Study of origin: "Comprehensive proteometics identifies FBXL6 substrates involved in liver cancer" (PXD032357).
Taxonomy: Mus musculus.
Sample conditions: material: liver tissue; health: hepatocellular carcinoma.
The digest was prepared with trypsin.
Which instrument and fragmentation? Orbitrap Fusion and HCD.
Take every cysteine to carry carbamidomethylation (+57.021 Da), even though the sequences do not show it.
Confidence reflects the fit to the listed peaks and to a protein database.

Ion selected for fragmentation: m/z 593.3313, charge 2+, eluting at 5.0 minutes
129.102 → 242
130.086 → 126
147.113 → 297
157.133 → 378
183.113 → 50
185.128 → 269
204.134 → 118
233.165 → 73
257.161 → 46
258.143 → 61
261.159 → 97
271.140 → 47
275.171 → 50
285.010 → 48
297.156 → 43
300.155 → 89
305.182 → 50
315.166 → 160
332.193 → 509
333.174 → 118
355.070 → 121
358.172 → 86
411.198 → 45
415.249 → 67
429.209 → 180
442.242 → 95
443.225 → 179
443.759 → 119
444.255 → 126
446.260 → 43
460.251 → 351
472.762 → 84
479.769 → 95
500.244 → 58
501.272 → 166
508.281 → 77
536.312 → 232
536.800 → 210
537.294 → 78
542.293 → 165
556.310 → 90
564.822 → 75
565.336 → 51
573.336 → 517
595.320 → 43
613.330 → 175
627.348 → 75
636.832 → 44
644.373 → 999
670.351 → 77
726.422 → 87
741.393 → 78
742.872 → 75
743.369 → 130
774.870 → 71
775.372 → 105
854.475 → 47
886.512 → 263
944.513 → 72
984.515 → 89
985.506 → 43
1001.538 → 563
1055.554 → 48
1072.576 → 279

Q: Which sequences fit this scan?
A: LADK[+114.0429]ALQGQK
How sure: secure

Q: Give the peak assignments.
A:
y1-H2O	129.102
y1-NH3	130.086
y1	147.113
a2	157.133
b2	185.128
y2-H2O	257.161
y2-NH3	258.143
y2	275.171
b3	300.155
y3-NH3	315.166
y3	332.193
internal DK[+114.0429]	358.172
internal ADK[+114.0429]	429.209
y4-H2O	442.242
y4-NH3	443.225
y7++	443.759
y4	460.251
internal ADK[+114.0429]A	500.244
y8++	501.272
b4	542.293
y5-NH3	556.310
y5	573.336
b5-H2O	595.320
b5	613.330
y6-NH3	627.348
y6	644.373
b6	726.422
b7	854.475
y7	886.512
y8-NH3	984.515
y8	1001.538
y9-NH3	1055.554
y9	1072.576

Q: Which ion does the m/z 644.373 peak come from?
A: m/z 644.373 is assigned as y6, that is, the last 6 residues (ALQGQK), charge 1+.

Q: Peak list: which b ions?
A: b2, b3, b4, b5, b6 and b7.